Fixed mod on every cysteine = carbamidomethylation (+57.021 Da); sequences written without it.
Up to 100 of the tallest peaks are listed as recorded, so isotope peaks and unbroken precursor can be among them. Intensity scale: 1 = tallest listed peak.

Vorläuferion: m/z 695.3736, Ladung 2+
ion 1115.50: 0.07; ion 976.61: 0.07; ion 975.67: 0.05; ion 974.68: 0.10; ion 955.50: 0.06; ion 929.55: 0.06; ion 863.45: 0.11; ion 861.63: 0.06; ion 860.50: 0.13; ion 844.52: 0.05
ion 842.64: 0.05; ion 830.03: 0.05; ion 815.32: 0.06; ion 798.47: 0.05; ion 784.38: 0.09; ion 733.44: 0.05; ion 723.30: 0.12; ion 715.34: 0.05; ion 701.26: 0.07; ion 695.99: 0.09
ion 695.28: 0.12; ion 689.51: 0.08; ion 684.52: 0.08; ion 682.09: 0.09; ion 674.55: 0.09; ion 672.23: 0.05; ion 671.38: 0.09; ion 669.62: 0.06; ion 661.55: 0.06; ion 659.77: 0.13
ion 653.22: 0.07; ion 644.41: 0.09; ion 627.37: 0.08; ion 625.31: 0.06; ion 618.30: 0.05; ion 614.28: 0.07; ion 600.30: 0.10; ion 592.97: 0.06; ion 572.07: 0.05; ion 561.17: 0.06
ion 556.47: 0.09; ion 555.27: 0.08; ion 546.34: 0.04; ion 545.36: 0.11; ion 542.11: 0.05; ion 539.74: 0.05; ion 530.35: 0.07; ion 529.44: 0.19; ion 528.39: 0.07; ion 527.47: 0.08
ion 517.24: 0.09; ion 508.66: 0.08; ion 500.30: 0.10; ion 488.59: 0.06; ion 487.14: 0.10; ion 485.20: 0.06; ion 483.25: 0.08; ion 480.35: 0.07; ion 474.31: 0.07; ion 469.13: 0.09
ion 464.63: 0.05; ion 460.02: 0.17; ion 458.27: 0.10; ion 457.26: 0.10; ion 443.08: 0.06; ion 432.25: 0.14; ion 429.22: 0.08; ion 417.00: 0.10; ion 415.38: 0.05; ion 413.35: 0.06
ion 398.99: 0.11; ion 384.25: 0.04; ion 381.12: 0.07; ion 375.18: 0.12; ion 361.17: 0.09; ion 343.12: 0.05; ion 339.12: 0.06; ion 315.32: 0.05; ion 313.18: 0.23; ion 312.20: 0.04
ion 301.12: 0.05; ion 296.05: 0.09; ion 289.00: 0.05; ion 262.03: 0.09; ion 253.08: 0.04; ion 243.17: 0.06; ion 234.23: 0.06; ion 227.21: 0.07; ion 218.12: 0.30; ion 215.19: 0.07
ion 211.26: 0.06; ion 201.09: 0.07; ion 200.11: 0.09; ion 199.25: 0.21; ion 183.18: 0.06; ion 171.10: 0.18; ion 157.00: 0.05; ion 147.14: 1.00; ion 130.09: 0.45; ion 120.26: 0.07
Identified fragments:
ion	m/z
y1	147.14
y2	218.12
y4	417.00
b2	199.25
b3	313.18
b4	460.02
b6	644.41
b8	860.50
y1-17	130.09
y6-17	614.28
b3-17	296.05
b5-18	555.27
b5-17	556.47
b6-17	627.37
b9-18	955.50
a2	171.10
a4	432.25
a5	545.36
b8 13C	861.63
Interpretation: VVNFLADTLQAAQ (0.99)
Formula: C62H100N16O20
Precursor error: +1.9 ppm
Neutral mass: 1388.733 Da
Residues whose order the peaks leave open: L5-A6, D7-T8, Q10-A11

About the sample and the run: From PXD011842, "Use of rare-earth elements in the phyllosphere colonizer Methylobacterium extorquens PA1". This one is from Methylorubrum extorquens PA1. The sample: strain: PA1; material: bacterial cells; setting: in planta (Arabidopsis thaliana phyllosphere). Peptides were produced with trypsin as the protease. MS/MS on Orbitrap Fusion, fragmentation by HCD. Low-resolution MS/MS; allow 0.5 m/z on fragment masses.